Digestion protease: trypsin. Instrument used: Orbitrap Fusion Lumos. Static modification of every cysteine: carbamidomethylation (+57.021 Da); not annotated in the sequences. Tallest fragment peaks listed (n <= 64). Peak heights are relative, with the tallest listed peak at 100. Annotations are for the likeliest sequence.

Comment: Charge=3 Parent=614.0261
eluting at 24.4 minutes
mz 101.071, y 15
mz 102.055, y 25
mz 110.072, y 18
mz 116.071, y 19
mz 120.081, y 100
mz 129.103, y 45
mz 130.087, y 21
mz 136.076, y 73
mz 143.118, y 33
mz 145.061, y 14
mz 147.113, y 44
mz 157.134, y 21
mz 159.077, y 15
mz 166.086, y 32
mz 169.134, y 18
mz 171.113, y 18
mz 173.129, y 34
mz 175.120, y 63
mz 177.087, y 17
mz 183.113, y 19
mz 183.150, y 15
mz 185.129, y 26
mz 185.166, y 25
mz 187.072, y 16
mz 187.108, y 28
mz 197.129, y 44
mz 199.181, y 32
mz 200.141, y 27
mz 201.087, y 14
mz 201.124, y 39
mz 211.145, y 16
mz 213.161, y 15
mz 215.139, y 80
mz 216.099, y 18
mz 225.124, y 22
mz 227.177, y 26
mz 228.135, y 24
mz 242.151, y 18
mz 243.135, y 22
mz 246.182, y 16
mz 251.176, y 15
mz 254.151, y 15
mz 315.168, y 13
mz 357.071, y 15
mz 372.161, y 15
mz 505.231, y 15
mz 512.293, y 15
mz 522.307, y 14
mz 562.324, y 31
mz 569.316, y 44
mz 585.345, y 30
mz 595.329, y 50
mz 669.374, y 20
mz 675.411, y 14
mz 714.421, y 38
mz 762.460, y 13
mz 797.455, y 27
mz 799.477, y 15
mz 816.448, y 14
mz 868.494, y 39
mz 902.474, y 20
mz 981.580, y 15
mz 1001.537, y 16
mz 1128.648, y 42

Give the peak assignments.
147.113 = y1; 246.182 = y2; 173.129 = y3++; 797.455 = y7; 868.494 = y8; 981.580 = y9; 1128.648 = y10; 714.421 = y13++; 799.477 = y15++; 243.135 = b2; 129.103 = y1-H2O; 130.087 = y1-NH3; 225.124 = b2-H2O; 102.055 = a1; 215.139 = a2; 110.072 = immonium H; 120.081 = immonium F

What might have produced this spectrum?
ELGLSLVFIAHDLSVVK
Match probability: 0.99